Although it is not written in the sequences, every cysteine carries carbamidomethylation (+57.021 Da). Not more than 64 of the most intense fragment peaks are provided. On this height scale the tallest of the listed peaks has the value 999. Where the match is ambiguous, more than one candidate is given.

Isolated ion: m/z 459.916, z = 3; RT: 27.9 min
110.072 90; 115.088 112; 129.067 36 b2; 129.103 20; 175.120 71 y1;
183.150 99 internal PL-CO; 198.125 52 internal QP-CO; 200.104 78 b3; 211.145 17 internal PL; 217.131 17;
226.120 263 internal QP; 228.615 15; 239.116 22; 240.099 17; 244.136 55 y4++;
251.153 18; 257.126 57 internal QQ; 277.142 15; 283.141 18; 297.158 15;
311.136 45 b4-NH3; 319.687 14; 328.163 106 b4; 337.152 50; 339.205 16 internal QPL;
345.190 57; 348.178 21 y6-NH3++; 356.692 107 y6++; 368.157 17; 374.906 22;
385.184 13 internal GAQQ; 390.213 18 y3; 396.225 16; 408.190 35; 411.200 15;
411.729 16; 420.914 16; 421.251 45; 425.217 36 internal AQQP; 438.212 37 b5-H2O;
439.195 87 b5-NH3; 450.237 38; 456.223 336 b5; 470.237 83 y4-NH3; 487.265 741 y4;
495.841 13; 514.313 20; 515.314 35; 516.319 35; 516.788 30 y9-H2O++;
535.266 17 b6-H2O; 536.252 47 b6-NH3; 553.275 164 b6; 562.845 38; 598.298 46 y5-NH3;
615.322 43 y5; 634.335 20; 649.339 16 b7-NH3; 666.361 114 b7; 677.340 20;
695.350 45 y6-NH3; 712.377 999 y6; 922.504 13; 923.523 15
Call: AGAQQPLPQPQSR
ID confidence: 99%
Modified residues: none | Explained intensity: 81% | From protein: Chondroitin sulfate synthase 3 (CHSY3, Q70JA7) | Residues the ladder does not order: A1-G2, Q11-S12

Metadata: The sample originates from Homo sapiens. Proteins were subjected to digestion with trypsin. Fragmentation method: HCD.